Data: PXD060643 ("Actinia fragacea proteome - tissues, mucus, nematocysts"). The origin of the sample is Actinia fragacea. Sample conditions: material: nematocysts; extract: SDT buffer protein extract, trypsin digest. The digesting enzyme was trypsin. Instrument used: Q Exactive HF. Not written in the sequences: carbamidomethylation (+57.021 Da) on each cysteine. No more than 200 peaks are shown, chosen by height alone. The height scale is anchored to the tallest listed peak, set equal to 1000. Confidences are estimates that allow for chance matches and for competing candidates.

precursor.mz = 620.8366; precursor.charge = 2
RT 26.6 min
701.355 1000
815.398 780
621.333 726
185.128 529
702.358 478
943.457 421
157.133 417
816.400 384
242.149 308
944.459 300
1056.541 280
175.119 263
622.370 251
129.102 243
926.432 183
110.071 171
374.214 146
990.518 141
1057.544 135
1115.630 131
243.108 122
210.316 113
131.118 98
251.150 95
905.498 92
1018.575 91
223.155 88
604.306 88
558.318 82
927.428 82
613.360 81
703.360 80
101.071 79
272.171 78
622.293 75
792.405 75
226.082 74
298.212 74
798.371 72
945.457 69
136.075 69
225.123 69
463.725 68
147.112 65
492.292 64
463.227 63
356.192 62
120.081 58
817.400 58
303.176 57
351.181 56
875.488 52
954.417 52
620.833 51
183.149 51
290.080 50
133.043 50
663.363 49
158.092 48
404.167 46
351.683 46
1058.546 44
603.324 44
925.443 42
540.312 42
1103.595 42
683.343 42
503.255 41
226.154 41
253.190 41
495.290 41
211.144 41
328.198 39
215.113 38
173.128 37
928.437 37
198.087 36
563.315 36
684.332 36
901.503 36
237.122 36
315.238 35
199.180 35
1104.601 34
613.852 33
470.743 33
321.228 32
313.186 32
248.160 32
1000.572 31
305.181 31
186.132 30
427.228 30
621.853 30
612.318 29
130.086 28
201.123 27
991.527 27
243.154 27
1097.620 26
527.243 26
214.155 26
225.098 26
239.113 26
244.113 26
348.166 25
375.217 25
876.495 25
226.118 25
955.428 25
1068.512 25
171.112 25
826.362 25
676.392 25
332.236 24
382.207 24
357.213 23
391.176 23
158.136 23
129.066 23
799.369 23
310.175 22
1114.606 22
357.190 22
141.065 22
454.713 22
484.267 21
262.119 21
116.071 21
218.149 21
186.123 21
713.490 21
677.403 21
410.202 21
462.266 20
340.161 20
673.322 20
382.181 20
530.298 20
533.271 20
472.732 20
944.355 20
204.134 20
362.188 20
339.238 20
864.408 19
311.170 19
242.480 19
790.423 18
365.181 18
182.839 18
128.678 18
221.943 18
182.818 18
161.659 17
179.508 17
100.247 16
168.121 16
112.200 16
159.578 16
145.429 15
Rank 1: AIIQNPTEAQR
Confidence: confident, 99%
Other contenders: none
Error: +1.2 ppm | Bonds covered: 9 of 10 | From protein: Proliferation-associated protein 2G4-like (LOC116288113, A0A6P8HDR9) | Position in protein: 241-251 | Measured neutral mass: 1239.659 Da | Residues the ladder does not order: A1-I2
Peak identities:
- y1 +R, 175.119
- y2 +Q, 303.176
- y3 +A, 374.214
- y4 +E, 503.255
- y5 +T, 604.306
- y6 +P, 701.355
- y6(2+), 351.181
- y7 +N, 815.398
- y8 +Q, 943.457
- y9 +I, 1056.541
- b2 +AI, 185.128
- b3 +I, 298.212
- b5 +QN, 540.312
- y1-17, 158.092
- y3-17, 357.190
- y6-18, 683.343
- y6-17, 684.332
- y7-17, 798.371
- y8-18, 925.443
- y8-17, 926.432
- y8-18(2+), 463.227
- a2, 157.133
- parent-17(2+), 612.318
- parent(2+), 620.833
- internal-IQ-28, 214.155
- internal-QN-28, 215.113
- internal-IQ, 242.149
- internal-QN, 243.108
- internal-QNP, 340.161
- internal-IQN, 356.192
- internal-PTEAQ, 527.243
- immonium Q, 101.071
- a2 M+1, 158.136
- b2 M+1, 186.132
- internal-IQ M+1, 243.154
- internal-QN M+1, 244.113
- y6(2+) M+1, 351.683
- y3 M+1, 375.217
- y8-18(2+) M+1, 463.725
- y6 M+1, 702.358
- y6 M+2, 703.360
- y7-17 M+1, 799.369
- y7 M+1, 816.400
- y7 M+2, 817.400
- y8-17 M+1, 927.428
- y8-17 M+2, 928.437
- y8 M+1, 944.459
- y8 M+2, 945.457
- y9 M+1, 1057.544
- y9 M+2, 1058.546